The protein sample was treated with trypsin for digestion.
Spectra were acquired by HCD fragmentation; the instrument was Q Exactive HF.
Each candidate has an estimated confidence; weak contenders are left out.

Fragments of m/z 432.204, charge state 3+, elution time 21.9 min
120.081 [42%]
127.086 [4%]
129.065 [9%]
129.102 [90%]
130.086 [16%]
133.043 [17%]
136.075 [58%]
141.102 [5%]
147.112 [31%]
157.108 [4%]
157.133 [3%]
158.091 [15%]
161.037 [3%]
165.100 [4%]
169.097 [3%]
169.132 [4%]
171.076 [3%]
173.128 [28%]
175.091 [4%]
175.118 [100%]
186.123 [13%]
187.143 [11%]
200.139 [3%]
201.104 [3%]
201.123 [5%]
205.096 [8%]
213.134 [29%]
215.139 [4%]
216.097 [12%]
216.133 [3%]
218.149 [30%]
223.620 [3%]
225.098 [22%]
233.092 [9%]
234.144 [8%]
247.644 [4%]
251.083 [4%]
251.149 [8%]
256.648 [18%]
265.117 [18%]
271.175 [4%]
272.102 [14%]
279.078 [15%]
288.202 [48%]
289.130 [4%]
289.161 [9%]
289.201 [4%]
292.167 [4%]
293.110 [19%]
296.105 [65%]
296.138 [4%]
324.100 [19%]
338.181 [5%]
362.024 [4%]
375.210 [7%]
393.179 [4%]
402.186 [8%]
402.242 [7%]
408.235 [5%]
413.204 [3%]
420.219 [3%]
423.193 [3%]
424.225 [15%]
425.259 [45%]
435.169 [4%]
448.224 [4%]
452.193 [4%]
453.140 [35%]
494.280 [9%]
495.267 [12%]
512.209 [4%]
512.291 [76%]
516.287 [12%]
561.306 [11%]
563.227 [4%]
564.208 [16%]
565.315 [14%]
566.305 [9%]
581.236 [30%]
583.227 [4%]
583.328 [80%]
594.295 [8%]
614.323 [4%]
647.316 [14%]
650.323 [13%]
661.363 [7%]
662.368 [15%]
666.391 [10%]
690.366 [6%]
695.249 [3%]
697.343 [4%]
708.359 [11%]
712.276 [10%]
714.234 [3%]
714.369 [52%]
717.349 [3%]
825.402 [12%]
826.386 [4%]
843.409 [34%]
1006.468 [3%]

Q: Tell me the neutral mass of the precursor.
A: Neutral mass: 1293.590 Da; formula: (m/z − 1.00728) × 3.

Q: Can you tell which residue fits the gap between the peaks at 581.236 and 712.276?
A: Gap 131.040: methionine (M), residue mass 131.040.

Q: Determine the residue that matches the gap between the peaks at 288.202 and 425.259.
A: The two peaks differ by 137.057; this matches histidine (H), residue mass 137.059.

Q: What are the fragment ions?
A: {"133.043": "immonium C(cam)", "136.075": "immonium Y", "157.108": "y1-H2O", "158.091": "y1-NH3", "175.118": "y1", "213.134": "y3++", "225.098": "int SH", "247.644": "y4-H2O++", "251.149": "int HL", "256.648": "y4++", "265.117": "int YE-CO", "271.175": "y2-NH3", "272.102": "b2-NH3", "288.202": "y2", "289.130": "b2", "292.167": "y5++", "293.110": "int YE", "296.105": "int C(+57.02)Y-CO", "324.100": "int C(+57.02)Y", "338.181": "int SHL", "408.235": "y3-NH3", "413.204": "y7-H2O++", "425.259": "y3", "435.169": "b3-NH3", "452.193": "b3", "453.140": "int C(+57.02)YE", "494.280": "y4-H2O", "495.267": "y4-NH3", "512.291": "y4", "563.227": "b4-H2O", "564.208": "b4-NH3", "565.315": "y5-H2O", "566.305": "y5-NH3", "581.236": "b4", "583.328": "y5", "695.249": "b5-NH3", "697.343": "y6-NH3", "712.276": "b5", "714.369": "y6", "825.402": "y7-H2O", "826.386": "y7-NH3", "843.409": "y7", "1006.468": "y8"}

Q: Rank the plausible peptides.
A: KC(+57.02)YEMASHLR, 0.99

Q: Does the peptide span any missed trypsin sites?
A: Cleavage did not occur after K1; the total is 1.

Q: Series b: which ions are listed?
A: b2, b3, b4 and b5.

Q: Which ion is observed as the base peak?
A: You are looking at y1 at m/z 175.118, which corresponds to the last residue (R), charge 1+.

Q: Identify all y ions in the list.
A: y1, y2, y3, y4, y5, y6, y7 and y8.